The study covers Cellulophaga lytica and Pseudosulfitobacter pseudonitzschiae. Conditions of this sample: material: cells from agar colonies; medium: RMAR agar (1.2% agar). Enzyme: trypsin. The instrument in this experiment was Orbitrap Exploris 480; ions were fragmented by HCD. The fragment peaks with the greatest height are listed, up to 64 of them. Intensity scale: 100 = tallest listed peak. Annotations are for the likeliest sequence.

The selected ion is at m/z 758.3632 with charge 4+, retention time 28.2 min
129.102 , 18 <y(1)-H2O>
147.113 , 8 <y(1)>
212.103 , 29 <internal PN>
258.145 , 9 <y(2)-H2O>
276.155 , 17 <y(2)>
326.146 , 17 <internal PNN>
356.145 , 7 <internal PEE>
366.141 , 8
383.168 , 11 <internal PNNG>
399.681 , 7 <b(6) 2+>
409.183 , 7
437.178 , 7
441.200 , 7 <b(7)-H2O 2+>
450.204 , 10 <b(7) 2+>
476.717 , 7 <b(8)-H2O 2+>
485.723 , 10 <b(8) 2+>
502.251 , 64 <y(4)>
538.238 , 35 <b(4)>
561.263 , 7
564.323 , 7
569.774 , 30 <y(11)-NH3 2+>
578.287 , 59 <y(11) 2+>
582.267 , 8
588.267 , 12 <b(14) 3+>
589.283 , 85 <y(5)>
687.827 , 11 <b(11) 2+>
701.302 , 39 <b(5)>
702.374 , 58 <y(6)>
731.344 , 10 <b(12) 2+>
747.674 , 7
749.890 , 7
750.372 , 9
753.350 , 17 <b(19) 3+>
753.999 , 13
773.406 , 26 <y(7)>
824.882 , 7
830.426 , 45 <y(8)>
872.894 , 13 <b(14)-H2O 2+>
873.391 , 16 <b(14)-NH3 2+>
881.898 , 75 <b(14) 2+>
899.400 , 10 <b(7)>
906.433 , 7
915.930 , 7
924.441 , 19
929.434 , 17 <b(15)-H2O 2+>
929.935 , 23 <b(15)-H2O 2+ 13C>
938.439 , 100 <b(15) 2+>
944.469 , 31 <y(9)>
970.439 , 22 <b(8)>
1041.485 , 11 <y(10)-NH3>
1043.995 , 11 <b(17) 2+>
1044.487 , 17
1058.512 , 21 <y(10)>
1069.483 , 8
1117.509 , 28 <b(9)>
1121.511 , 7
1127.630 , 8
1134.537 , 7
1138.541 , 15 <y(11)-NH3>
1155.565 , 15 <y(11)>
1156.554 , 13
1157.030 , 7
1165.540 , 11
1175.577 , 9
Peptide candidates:
  HREDYPTAFKESWDLPNNGAISPEEK	very strong
Mods: none | Theoretical neutral mass: 3029.4155 Da | Mass error: +2.7 ppm | Share of listed intensity explained: 84% | Backbone bonds with an ion: 19 of 25 | Protein match: Glucose-methanol-choline oxidoreductase (Celly_1667, F0RAT5) | Position in protein: 49-74 | Residues the ladder does not order: H1-D4, K10-E11, W13-D14, P23-E24